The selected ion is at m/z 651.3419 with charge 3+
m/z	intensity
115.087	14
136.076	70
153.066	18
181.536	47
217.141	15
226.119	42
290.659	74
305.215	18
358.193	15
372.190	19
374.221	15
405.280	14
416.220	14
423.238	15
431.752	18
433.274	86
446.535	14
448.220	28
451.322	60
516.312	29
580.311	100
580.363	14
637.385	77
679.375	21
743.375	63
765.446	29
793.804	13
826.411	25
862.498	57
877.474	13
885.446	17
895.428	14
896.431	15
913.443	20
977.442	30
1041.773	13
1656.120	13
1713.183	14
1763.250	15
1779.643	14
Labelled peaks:
451.322 y_1 +K(+304.21)
580.363 y_2 +E
637.385 y_3 +G
765.446 y_4 +Q
862.498 y_5 +P
431.752 y_5++
433.274 b_1 +(+304.21)-Q
580.311 b_2 +M(+15.99)
743.375 b_3 +Y
977.442 b_5 +M(+15.99)S
374.221 y_4-H2O++
423.238 y_5-NH3++
516.312 b_2-CH4SO
679.375 b_3-CH4SO
826.411 b_4-CH4SO
913.443 b_5-CH4SO
405.280 a_1
226.119 int. PQ
136.076 immonium Y
305.215 intact tag
Candidate: (+304.21)-QM(+15.99)YM(+15.99)SLPQGEK(+304.21) [secure, 99%]
Mods: a TMTpro tag on the N-terminus, oxidation on M2, oxidation on M4 and a TMTpro tag on K11
Theoretical neutral mass: 1951.0040 Da
Error: -0.1 ppm
Bond coverage: 9 of 10
Measured neutral mass: 1951.004 Da
Order not shown by the fragments: M4-S5

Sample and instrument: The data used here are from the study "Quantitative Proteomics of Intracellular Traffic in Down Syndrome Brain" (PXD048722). The sample comes from Mus musculus. Sample details: strain: Ts65Dn x B6C3F1 offspring; material: cerebral cortex synaptic fraction; extract: Triton-insoluble synaptic fraction. The protein sample was treated with trypsin for digestion. Data acquired on Orbitrap Fusion.